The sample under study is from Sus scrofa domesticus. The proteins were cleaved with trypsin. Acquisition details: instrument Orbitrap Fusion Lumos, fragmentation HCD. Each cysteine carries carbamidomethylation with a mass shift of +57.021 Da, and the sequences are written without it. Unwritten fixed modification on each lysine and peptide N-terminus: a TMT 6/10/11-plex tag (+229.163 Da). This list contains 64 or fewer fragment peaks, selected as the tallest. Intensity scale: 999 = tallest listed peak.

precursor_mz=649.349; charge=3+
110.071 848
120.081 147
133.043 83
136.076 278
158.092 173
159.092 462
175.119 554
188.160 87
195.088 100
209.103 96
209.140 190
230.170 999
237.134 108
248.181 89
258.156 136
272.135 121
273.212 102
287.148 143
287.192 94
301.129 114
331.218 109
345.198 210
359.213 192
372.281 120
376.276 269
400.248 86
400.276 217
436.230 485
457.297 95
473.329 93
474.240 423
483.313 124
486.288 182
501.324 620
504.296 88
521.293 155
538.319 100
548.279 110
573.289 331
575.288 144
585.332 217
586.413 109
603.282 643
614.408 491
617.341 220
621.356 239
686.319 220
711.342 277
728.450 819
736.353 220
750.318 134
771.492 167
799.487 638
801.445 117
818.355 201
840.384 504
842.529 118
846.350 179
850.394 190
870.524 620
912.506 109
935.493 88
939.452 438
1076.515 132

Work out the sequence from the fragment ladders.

The precursor, m/z 649.349 with charge state 3+, has neutral mass 1945.025 Da.

Beginning at water plus a proton (19.018), read the y ions from the C-terminus:
y1 175.119: +156.101 = R
y? 548.279: +373.160 = a gap that this step does not resolve
y? 711.342: +163.063 = Y
y? 840.384: +129.042 = E
y? 939.452: +99.068 = V
y? 1076.515: +137.063 = H
Whole peptide (MH+) minus the last y ion: 869.52 = a gap that this step does not resolve

The b ions, taken from the N-terminus, build up from a proton (1.007):
b1 287.192: +286.185 = G with the terminal +229.16
b2 400.276: +113.084 = L/I
b3 501.324: +101.048 = T
b4 614.408: +113.084 = L/I
b5 728.450: +114.042 = N
b6 799.487: +71.037 = A
b7 870.524: +71.037 = A

Sequence with mass gaps: GLTLNAAHVEY<gap 373.160>R. Any L could be I.

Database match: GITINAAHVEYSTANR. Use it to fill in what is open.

373.160 = STAN (calculated 373.160)
Whole peptide: calculated 1945.022 Da, measured 1945.025.

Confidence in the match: firm
Ions assigned: 175.119 = y_1, 548.279 = y_5, 711.342 = y_6, 840.384 = y_7, 939.452 = y_8, 1076.515 = y_9, 287.192 = b_1, 400.276 = b_2, 501.324 = b_3, 614.408 = b_4, 728.450 = b_5, 799.487 = b_6, 870.524 = b_7, 504.296 = b_8^2, 158.092 = y_1-17, 272.135 = y_2-17, 483.313 = b_3-18, 372.281 = a_2, 473.329 = a_3, 586.413 = a_4, 771.492 = a_6, 842.529 = a_7, 209.103 = internal AH, 209.140 = internal HV-28, 237.134 = internal HV, 110.071 = immonium H, 136.076 = immonium Y, 230.170 = whole tag
Likely interfering peptide: EDEM(+15.99)CWNYHGGFR (3+), giving 436.230 = y_4, 474.240 = b_2, 573.289 = y_5, 603.282 = b_3, 736.353 = y_6, 750.318 = b_4, 850.394 = y_7